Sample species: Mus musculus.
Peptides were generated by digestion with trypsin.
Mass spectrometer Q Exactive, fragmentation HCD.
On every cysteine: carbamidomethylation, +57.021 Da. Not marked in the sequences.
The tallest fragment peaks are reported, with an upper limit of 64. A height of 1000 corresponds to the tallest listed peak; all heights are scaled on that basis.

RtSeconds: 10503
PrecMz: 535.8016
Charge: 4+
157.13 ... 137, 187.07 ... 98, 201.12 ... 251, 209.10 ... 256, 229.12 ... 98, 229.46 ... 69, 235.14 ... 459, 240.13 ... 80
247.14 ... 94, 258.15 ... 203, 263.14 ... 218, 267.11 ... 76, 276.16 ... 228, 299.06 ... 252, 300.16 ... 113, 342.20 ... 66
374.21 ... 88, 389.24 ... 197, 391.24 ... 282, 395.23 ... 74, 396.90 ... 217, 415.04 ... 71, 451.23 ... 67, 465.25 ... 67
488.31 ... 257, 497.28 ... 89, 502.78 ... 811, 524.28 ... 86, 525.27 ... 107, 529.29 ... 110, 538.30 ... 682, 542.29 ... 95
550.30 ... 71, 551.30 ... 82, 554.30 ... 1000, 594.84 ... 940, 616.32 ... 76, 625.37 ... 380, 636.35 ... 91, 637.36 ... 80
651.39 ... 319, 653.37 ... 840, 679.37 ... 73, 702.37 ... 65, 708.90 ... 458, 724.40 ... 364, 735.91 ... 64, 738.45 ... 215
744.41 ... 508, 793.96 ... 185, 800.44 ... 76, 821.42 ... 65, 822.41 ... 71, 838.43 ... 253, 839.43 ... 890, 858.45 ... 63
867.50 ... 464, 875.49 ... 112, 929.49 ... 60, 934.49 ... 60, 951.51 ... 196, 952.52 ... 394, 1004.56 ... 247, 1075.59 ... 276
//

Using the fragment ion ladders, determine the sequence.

The precursor's neutral mass is 2139.177 Da, given m/z 535.8016 and charge 4+.

The y ions, taken from the C-terminus, build up from water plus a proton (19.018):
y2 276.16: +257.14 = possibly E + K, or R + T
y3 389.24: +113.08 = L/I
y4 488.31: +99.07 = V
y5 625.37: +137.06 = H
y6 738.45: +113.08 = L/I
y7 867.50: +129.05 = E
y8 1004.56: +137.06 = H
y9 1075.59: +71.03 = A
Whole peptide (MH+) minus the last y ion: 1064.59 = a stretch that the mass alone does not identify

The b series goes from the N-terminus, and its starting value is a proton (1.007):
b ion 391.24: +390.23 = a stretch that the mass alone does not identify
b ion 554.30: +163.06 = Y
b ion 653.37: +99.07 = V
b ion 724.40: +71.03 = A
b ion 839.43: +115.03 = D
b ion 952.52: +113.09 = L/I

The complement of y 1075.59 lies 113.08 from b 952.52: L/I

Putting the steps together: [gap 390.23]YVADLLAHELHVL[gap 257.14]. This is not a full sequence. Each L may be isoleucine.

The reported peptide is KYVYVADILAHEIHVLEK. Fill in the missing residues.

The gap of 390.23 is KYV, calculated 390.227.
The gap of 257.14 is EK, calculated 257.138.
The whole peptide comes to 2139.173 Da, against 2139.177 measured.

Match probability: 99%
Annotated peaks: 187.07 [int(AD)], 201.12 [int(DI-CO)], 209.10 [int(AH)], 229.12 [int(DI)], 235.14 [int(YV-CO)], 258.15 [y2-H2O], 263.14 [int(YV)], 267.11 [int(HE)], 276.16 [y2], 300.16 [int(ADI)], 342.20 [int(DIL)], 374.21 [b3-NH3], 389.24 [y3], 391.24 [b3], 396.90 [y10+++], 488.31 [y4], 502.78 [y8++], 529.29 [y9-H2O++], 538.30 [y9++], 554.30 [b4], 594.84 [y10++], 625.37 [y5], 636.35 [b5-NH3], 637.36 [b11++], 651.39 [y11++], 653.37 [b5], 708.90 [y12++], 724.40 [b6], 735.91 [y13-NH3++], 738.45 [y6], 744.41 [y13++], 793.96 [y14++], 821.42 [b7-H2O], 822.41 [b7-NH3], 839.43 [b7], 867.50 [y7], 875.49 [y15++], 952.52 [b8], 1004.56 [y8], 1075.59 [y9]